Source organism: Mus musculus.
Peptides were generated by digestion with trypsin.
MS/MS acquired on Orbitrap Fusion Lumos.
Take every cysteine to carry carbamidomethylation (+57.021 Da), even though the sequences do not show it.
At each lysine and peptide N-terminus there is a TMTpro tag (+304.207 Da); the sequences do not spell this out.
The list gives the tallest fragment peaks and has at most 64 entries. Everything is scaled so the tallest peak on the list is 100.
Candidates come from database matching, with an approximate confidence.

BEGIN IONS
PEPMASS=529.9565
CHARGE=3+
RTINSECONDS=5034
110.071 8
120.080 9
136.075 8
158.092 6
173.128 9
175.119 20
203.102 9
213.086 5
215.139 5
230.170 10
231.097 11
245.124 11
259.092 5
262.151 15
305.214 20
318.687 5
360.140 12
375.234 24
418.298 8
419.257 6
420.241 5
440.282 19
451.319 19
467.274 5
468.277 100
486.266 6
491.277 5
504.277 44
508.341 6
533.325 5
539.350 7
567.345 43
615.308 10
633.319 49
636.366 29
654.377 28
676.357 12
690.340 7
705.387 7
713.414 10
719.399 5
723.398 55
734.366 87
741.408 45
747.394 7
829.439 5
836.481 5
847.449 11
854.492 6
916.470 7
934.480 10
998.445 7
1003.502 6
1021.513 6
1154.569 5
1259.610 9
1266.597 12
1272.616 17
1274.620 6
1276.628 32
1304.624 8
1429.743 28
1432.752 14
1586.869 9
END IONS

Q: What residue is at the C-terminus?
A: It is arginine (R).

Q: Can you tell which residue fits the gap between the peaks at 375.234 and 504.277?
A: Observed 129.043, residue mass 129.043, matched to glutamate (E).

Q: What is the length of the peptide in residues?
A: 11 residues.

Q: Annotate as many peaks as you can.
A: 136.075 Y immonium, 158.092 y(1)-NH3, 175.119 y(1), 203.102 TE-CO internal, 213.086 TE-H2O internal, 215.139 LT internal, 231.097 TE internal, 245.124 y(2)-NH3, 259.092 EE internal, 262.151 y(2), 305.214 tag ion, 360.140 TEE internal, 375.234 y(3), 440.282 a(1), 468.277 b(1), 486.266 y(4)-H2O, 504.277 y(4), 539.350 a(2), 567.345 b(2), 615.308 y(5)-H2O, 633.319 y(5), 636.366 b(3)-H2O, 654.377 b(3), 713.414 a(4), 723.398 b(4)-H2O, 734.366 y(6), 741.408 b(4), 829.439 y(7)-H2O, 836.481 b(5)-H2O, 847.449 y(7), 854.492 b(5), 916.470 y(8)-H2O, 934.480 y(8), 1003.502 y(9)-H2O, 1021.513 y(9)

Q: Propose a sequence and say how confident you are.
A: YVSSLTEEISR 99%

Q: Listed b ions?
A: b1, b2, b3, b4 and b5.

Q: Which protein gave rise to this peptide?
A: Protein ERGIC-53 (Lman1, Q9D0F3), residues 370 to 380.

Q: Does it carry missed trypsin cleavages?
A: Missed sites: 0.

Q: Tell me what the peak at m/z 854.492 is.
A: The ion at m/z 854.492 is b(5), corresponding to the first 5 residues (YVSSL), charge 1+.